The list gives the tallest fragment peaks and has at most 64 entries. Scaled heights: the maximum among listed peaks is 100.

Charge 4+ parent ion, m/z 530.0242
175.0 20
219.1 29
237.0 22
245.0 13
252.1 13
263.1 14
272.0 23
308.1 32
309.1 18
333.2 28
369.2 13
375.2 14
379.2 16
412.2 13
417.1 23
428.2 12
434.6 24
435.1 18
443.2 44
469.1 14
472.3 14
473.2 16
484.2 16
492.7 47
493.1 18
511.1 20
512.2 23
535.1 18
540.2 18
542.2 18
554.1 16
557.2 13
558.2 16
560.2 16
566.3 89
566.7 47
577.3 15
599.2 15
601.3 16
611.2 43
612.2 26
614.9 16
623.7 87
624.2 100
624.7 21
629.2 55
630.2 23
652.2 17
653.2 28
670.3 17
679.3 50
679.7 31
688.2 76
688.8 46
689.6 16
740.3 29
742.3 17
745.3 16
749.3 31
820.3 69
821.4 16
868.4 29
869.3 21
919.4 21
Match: VHAAYSLEDFVQSLERPR
Reliability: very strong, 99%
Modifications: none
Elemental formula: C94H145N27O29
Explained intensity: 41%
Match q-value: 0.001
Protein match: 6-phosphogluconate dehydrogenase, decarboxylating (Tery_1834, Q114I4)
Neutral mass: 2116.068 Da
Order taken from the database: V1-H2, Q12-S13
What each peak is: y10(2+) (624.2), y9(2+) (566.3), y11(2+) (688.2), b6 (629.2), y8(2+) (492.7), y7(2+) (443.2), b6-H2O (611.2), b3 (308.1), b2-H2O (219.1), y6-NH3 (740.3), y2 (272.0), b6 13C (630.2), b2 (237.0), y1 (175.0), b5 (542.2), y5 (670.3), b7 (742.3), b4 (379.2), y4 (557.2), y3 (428.2)

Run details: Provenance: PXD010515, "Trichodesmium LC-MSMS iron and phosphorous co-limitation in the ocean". Species: Trichodesmium erythraeum IMS101. Sample details: strain: IMS101. Protease for the digest: trypsin. The instrument in this experiment was Orbitrap Fusion. Fragment m/z values are accurate only to about 0.5.